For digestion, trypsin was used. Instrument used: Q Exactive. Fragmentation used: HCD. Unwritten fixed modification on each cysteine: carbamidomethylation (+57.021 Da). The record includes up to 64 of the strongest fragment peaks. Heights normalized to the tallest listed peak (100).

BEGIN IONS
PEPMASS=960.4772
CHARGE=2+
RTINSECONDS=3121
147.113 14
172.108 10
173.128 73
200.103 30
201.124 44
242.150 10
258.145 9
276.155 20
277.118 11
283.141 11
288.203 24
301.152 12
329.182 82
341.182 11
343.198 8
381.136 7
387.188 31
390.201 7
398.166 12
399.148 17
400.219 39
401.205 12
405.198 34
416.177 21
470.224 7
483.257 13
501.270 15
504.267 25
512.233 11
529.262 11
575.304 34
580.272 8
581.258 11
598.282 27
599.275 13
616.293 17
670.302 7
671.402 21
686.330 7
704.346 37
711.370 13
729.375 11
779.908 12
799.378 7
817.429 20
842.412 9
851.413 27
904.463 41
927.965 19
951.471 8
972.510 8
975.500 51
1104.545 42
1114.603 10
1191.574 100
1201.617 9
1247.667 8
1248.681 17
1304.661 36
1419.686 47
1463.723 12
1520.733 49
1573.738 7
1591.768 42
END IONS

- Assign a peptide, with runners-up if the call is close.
  1. SIQATDLSEASIEAVEEK | firm

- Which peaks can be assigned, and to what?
  147.113 (y1) | 276.155 (y2) | 405.198 (y3) | 504.267 (y4) | 575.304 (y5) | 704.346 (y6) | 817.429 (y7) | 904.463 (y8) | 975.500 (y9) | 1104.545 (y10) | 1191.574 (y11) | 1304.661 (y12) | 1419.686 (y13) | 1520.733 (y14) | 1591.768 (y15) | 201.124 (b2) | 329.182 (b3) | 400.219 (b4) | 501.270 (b5) | 616.293 (b6) | 729.375 (b7) | 258.145 (y2-18) | 387.188 (y3-18) | 686.330 (y6-18) | 851.413 (y16-18^2) | 483.257 (b5-18) | 598.282 (b6-18) | 711.370 (b7-18) | 799.378 (b8-17) | 173.128 (a2) | 951.471 (precursor-18^2) | 172.108 (int. QA-28) | 200.103 (int. QA) | 242.150 (int. IQ) | 283.141 (int. QAT-18) | 301.152 (int. QAT) | 401.205 (int. ATDL) | 416.177 (int. QATD)

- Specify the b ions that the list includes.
  b2, b3, b4, b5, b6 and b7.